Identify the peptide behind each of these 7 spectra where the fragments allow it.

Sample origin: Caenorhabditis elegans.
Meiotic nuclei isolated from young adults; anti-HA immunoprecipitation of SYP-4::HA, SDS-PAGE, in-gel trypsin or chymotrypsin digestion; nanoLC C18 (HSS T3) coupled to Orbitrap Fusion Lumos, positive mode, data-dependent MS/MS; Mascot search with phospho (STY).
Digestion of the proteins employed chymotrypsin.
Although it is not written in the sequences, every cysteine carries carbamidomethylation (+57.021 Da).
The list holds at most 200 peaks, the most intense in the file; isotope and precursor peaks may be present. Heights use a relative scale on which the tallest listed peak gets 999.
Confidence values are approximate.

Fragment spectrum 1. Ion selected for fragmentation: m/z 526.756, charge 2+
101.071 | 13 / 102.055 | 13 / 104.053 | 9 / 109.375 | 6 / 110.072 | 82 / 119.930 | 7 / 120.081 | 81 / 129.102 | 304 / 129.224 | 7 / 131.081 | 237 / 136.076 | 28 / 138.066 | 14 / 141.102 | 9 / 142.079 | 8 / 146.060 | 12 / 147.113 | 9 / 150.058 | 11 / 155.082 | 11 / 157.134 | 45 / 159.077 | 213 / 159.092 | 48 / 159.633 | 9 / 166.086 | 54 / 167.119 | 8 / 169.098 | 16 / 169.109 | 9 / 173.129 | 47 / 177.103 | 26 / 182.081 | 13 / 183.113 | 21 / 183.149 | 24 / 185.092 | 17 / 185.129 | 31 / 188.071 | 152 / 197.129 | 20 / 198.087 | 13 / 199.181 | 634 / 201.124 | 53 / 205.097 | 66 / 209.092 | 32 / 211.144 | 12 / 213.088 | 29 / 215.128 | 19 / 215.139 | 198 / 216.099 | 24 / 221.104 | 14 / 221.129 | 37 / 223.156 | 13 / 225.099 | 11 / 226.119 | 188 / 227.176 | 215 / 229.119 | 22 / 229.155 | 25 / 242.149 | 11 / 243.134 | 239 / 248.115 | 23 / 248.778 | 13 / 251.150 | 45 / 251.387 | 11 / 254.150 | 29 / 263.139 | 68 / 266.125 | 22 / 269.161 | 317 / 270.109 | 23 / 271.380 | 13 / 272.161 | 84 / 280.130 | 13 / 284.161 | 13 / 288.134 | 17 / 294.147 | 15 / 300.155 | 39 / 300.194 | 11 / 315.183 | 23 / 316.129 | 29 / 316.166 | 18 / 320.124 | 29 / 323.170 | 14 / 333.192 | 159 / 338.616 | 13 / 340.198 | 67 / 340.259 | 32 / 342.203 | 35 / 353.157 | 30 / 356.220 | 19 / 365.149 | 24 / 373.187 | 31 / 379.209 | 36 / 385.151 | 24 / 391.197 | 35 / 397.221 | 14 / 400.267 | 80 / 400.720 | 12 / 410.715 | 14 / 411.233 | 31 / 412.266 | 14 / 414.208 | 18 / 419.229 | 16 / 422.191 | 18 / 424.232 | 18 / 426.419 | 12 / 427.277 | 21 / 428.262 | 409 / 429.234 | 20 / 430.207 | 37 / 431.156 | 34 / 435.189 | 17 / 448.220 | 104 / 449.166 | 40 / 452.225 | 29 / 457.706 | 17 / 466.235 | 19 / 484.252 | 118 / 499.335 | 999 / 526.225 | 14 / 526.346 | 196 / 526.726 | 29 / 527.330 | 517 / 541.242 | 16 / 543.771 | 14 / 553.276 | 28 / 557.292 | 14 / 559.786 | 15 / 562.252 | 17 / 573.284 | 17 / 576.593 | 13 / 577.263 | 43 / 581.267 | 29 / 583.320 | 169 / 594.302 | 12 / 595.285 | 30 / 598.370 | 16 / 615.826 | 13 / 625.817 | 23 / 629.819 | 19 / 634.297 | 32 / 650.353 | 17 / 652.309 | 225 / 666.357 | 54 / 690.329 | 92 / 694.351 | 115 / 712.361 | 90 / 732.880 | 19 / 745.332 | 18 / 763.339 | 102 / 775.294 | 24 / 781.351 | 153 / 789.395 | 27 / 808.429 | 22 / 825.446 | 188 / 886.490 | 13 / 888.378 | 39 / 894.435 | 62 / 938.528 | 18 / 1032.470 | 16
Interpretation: SALEGFDKW (99%)
Assignments: imm E at 102.055, imm F at 120.081, a2 at 131.081, b2 at 159.077, imm W at 159.092, y1 at 205.097, b3-H2O at 254.150, b3 at 272.161, internal LEG at 300.155, y2-H2O at 315.183, y2-NH3 at 316.166, internal GFD at 320.124, y2 at 333.192, internal FDK at 391.197, y3-H2O at 430.207, y3 at 448.220, internal EGFD at 449.166, y4 at 595.285, y5-H2O at 634.297, y5 at 652.309, y6-H2O at 763.339, y6 at 781.351, y7 at 894.435

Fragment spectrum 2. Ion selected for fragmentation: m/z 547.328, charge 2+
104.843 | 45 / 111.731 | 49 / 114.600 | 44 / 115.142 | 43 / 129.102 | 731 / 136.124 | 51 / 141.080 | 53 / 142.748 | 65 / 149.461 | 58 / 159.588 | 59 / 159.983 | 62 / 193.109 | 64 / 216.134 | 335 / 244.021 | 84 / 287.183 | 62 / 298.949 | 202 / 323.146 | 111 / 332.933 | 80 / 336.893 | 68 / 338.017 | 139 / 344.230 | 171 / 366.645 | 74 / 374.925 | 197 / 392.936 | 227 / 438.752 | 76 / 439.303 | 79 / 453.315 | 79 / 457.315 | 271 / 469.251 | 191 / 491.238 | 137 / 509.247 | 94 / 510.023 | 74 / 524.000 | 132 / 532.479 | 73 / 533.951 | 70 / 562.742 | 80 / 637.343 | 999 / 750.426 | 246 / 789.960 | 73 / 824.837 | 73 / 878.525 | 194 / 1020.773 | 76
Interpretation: SKKIPAHNAK (99%)
Assignments: y1-H2O at 129.102, b2 at 216.134, internal AHN at 323.146, b3 at 344.230, b8++ at 438.752, b4-H2O at 439.303, b4 at 457.315, y4 at 469.251, internal PAHNA at 491.238, y6 at 637.343, y7 at 750.426, y8 at 878.525

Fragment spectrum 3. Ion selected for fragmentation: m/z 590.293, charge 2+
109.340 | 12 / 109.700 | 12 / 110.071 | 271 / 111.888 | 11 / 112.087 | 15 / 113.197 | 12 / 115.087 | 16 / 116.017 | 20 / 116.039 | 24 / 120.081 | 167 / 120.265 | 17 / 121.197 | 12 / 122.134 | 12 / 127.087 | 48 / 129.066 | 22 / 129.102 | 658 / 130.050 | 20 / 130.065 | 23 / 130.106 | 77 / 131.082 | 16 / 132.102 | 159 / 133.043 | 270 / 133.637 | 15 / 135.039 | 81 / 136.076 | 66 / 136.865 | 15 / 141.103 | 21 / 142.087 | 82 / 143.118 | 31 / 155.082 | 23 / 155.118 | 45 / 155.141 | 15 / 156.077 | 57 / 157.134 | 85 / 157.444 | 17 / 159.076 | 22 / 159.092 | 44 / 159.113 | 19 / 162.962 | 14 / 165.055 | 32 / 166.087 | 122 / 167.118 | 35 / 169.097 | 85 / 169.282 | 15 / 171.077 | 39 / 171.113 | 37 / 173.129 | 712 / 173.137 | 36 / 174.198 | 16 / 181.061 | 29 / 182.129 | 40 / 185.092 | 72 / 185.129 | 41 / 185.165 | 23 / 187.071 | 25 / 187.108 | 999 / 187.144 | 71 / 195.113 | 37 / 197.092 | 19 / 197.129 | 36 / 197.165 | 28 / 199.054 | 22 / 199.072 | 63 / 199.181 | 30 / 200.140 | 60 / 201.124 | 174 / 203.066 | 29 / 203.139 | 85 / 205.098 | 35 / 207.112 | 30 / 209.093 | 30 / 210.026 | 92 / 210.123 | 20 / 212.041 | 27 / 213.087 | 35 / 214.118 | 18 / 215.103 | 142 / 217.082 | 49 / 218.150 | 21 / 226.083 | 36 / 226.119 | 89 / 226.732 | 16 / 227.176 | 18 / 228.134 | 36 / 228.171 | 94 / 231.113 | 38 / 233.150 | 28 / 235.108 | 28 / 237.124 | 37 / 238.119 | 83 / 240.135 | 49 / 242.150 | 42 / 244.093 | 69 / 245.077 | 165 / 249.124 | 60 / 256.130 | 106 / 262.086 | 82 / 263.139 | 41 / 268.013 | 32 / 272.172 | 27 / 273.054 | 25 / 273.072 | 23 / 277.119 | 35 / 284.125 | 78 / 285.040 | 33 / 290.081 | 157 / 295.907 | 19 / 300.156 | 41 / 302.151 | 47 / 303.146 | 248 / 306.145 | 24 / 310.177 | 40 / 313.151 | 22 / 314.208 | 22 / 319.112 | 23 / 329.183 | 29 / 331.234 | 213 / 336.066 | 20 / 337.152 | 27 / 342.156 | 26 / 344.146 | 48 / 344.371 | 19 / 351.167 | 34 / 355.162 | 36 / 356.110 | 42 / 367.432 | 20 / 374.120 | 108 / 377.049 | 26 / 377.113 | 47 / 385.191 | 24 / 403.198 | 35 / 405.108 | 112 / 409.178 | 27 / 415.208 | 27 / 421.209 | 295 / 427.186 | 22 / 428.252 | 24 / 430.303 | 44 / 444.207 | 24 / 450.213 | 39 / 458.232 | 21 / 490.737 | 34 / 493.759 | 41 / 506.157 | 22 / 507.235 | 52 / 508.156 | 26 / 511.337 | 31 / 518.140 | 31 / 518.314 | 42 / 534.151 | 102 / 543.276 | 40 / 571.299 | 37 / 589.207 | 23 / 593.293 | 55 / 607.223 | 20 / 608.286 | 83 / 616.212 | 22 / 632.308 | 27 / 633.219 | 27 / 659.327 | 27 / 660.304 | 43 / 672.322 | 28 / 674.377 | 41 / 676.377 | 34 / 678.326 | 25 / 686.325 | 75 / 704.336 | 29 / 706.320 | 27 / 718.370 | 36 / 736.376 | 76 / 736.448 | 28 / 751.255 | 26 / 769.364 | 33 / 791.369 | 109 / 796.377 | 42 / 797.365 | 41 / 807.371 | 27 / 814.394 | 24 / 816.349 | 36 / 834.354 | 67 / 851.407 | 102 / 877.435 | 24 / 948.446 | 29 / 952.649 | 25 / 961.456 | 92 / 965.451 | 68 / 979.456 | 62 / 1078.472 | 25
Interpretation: SLQDKTGFHF (99%)
Assignments: imm H at 110.071, imm F at 120.081, y1 at 166.087, a2 at 173.129, b2 at 201.124, y2 at 303.146, internal TGF at 306.145, b3 at 329.183, internal GFH at 342.156, b4-NH3 at 427.186, b4 at 444.207, y3 at 450.213, y4 at 507.235, y5 at 608.286, y6-H2O at 718.370, y6 at 736.376, y7 at 851.407, b8 at 877.435, y8-H2O at 961.456, y8 at 979.456

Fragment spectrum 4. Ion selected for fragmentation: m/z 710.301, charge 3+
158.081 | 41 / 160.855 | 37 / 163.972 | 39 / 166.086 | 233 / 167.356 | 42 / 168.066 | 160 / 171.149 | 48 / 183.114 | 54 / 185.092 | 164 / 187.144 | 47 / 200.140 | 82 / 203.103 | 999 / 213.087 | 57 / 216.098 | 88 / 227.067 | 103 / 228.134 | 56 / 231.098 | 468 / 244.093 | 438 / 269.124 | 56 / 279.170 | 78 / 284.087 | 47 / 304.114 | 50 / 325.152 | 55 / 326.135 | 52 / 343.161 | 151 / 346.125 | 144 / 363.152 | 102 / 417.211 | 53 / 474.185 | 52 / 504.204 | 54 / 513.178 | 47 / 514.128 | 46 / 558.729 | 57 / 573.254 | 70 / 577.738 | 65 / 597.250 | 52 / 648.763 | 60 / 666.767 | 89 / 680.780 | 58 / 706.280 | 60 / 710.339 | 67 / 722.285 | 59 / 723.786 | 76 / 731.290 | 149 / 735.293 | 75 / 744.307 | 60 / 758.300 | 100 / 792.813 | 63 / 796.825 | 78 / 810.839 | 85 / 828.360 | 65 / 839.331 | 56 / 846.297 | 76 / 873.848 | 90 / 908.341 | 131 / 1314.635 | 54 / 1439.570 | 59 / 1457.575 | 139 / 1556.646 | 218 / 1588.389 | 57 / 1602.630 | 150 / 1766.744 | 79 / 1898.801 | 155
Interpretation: TEDQVVSTDFVSDTNSSIF with a calcium ion in place of two protons (+37.947 Da) (unlocalised) (40%)
Assignments: y1 at 166.086, internal QV-CO at 200.140, a2 at 203.103, b2-H2O at 213.087, internal TN at 216.098, internal QV at 228.134, b2 at 231.098, internal DQ at 244.093, y2 at 279.170, internal STD at 304.114, internal DQV at 343.161, b3 at 346.125, b4 at 474.185, b5 at 573.254, y8 at 908.341, y13-H2O at 1439.570, y13 at 1457.575, y14 at 1556.646, y16-NH3 at 1766.744, y17 at 1898.801

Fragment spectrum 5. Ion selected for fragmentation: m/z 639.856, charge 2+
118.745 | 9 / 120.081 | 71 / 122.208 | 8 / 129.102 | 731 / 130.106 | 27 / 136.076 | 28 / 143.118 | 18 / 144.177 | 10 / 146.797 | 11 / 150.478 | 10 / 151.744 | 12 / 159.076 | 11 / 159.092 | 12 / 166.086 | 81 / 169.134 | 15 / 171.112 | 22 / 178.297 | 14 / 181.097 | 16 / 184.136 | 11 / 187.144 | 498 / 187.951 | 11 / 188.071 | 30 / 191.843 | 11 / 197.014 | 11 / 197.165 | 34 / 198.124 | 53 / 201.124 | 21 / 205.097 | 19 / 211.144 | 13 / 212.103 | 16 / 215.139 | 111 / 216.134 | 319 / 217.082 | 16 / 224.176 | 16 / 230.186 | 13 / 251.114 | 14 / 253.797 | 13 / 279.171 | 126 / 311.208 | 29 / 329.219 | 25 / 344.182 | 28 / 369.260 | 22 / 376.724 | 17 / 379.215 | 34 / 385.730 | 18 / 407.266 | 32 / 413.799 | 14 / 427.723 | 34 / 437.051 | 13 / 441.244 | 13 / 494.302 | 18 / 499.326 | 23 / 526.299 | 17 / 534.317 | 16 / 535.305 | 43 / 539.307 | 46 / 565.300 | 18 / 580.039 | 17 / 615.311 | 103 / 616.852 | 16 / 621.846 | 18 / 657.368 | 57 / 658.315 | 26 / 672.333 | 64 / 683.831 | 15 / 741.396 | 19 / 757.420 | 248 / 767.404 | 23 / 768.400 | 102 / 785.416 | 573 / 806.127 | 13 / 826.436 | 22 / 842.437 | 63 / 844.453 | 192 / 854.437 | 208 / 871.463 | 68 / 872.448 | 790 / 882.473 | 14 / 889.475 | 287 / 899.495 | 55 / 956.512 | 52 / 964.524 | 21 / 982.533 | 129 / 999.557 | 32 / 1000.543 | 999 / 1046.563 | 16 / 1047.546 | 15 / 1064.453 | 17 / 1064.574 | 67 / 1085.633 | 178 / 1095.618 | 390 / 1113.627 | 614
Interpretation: TIERDGLSKIF (99%)
Assignments: imm F at 120.081, internal GL-CO at 143.118, y1 at 166.086, internal GL at 171.112, a2 at 187.144, internal SK-H2O at 198.124, internal LS at 201.124, b2 at 215.139, internal SK at 216.134, y2 at 279.171, internal LSK-H2O at 311.208, internal LSK at 329.219, b3 at 344.182, y3 at 407.266, b8-H2O++ at 427.723, y4 at 494.302, b5 at 615.311, b6 at 672.333, a7 at 757.420, b7-H2O at 767.404, b7 at 785.416, a8 at 844.453, b8-H2O at 854.437, b8 at 872.448, b9-H2O at 982.533, b9 at 1000.543, y9-H2O at 1046.563, y9-NH3 at 1047.546, y9 at 1064.574, a10 at 1085.633, b10-H2O at 1095.618, b10 at 1113.627

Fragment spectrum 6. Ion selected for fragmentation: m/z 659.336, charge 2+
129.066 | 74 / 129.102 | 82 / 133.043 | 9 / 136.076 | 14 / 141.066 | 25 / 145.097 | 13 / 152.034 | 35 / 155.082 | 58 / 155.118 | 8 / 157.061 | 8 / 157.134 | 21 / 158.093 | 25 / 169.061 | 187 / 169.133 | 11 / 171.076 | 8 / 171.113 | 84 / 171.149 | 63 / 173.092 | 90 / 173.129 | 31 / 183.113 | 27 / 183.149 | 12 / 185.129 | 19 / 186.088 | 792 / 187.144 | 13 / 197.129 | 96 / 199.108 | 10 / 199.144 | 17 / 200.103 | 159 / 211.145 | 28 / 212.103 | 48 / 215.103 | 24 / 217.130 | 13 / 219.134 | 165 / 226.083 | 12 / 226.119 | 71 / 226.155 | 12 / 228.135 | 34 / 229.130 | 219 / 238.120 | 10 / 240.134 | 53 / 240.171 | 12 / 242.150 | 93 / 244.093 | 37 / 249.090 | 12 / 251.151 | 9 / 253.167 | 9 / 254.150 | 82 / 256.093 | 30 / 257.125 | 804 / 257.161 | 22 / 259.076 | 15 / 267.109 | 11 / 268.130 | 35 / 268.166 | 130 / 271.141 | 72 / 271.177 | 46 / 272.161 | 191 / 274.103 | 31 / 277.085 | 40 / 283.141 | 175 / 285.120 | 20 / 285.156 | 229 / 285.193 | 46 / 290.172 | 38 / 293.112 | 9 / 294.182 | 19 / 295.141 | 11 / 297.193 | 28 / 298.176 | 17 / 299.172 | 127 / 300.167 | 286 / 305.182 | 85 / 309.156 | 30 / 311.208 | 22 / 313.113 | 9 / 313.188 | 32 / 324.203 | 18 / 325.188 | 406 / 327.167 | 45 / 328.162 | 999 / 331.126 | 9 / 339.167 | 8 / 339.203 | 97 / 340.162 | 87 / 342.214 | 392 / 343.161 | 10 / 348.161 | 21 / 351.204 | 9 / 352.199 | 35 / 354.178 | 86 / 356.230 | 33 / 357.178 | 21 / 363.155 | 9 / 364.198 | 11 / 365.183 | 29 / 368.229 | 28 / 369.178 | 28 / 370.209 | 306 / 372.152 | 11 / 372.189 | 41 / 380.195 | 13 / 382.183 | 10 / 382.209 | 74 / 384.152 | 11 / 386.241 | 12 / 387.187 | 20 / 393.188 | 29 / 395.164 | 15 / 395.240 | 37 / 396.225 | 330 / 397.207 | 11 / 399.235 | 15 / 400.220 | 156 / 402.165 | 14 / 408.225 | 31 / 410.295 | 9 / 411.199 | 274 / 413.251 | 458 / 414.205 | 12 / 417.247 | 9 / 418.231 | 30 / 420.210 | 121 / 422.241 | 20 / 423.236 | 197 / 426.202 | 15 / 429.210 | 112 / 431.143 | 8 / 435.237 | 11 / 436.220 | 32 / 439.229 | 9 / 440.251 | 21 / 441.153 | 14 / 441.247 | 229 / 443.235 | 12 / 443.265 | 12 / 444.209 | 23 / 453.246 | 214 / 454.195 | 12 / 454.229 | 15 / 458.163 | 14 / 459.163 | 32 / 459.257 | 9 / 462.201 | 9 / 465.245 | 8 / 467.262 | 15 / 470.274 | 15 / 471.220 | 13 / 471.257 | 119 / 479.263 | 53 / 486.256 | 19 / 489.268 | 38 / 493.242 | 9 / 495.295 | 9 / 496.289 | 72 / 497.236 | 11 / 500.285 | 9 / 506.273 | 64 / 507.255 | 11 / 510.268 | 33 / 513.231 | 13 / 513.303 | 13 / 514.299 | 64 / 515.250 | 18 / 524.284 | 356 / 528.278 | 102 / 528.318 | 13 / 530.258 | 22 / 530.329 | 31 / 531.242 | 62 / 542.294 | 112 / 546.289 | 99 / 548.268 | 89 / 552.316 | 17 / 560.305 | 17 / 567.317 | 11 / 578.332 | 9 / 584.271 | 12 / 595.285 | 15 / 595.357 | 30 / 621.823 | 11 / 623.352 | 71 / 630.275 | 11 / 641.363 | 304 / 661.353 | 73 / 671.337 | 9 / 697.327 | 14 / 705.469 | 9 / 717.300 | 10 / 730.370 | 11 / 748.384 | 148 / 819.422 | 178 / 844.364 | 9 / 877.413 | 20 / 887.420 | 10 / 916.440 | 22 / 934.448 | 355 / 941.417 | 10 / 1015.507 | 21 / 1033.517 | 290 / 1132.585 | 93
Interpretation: GQVVDASLQDSAK (99%)
Assignments: y1-H2O at 129.102, a2 at 158.093, b2-NH3 at 169.061, b2 at 186.088, internal ASL-H2O at 254.150, internal DAS-H2O at 256.093, a3 at 257.161, b3-NH3 at 268.130, internal ASL at 272.161, internal DAS at 274.103, b3 at 285.156, y3 at 305.182, internal QDS-H2O at 313.113, internal QDS at 331.126, internal LQD at 357.178, internal DASL at 387.187, internal ASLQ at 400.220, internal QDSA at 402.165, y4 at 420.210, internal SLQD at 444.209, y5-H2O at 530.258, y5-NH3 at 531.242, y5 at 548.268, y12-H2O++ at 621.823, y6 at 661.353, y7-H2O at 730.370, y7 at 748.384, y8 at 819.422, y9-H2O at 916.440, y9 at 934.448, y10-H2O at 1015.507, y10 at 1033.517, y11 at 1132.585

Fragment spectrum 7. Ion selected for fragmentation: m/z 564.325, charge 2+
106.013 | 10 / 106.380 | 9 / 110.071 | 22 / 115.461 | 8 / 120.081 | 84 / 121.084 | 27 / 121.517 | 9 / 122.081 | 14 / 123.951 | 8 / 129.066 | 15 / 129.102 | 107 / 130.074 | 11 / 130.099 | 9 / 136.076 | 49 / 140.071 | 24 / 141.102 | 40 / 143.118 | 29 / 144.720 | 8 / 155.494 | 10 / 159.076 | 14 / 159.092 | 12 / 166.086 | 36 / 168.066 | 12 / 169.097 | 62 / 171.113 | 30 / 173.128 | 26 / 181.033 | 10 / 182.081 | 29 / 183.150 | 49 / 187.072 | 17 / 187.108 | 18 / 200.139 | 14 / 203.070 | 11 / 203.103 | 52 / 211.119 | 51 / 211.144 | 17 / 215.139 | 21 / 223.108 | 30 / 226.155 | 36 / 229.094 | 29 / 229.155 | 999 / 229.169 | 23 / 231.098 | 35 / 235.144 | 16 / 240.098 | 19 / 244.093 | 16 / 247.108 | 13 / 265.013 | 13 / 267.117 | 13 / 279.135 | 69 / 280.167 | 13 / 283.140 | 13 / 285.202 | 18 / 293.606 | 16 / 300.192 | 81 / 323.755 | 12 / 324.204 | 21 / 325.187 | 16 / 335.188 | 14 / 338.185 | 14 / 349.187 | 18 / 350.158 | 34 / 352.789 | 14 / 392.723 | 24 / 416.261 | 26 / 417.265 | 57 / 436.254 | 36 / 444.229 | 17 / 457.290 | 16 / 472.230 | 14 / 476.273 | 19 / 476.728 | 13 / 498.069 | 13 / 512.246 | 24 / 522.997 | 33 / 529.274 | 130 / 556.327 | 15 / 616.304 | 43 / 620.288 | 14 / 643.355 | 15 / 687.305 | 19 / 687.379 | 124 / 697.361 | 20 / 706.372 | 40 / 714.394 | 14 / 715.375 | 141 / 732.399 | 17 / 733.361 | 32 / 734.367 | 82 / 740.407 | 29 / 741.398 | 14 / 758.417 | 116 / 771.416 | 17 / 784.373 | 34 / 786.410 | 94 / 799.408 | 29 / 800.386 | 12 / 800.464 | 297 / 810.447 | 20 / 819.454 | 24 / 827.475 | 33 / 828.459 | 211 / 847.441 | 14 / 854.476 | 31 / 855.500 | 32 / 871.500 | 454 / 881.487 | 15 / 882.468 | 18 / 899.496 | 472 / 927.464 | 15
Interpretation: RKEDSVIAPI (99%)
Assignments: internal AP-CO at 141.102, internal AP at 169.097, internal SV at 187.108, y2-H2O at 211.144, y2 at 229.155, b2 at 285.202, y3 at 300.192, b6-H2O++ at 349.187, b4-NH3 at 512.246, b4 at 529.274, b5 at 616.304, a6 at 687.379, b6-H2O at 697.361, b6 at 715.375, a7 at 800.464, b7-H2O at 810.447, b7 at 828.459, a8 at 871.500, b8-H2O at 881.487, b8-NH3 at 882.468, b8 at 899.496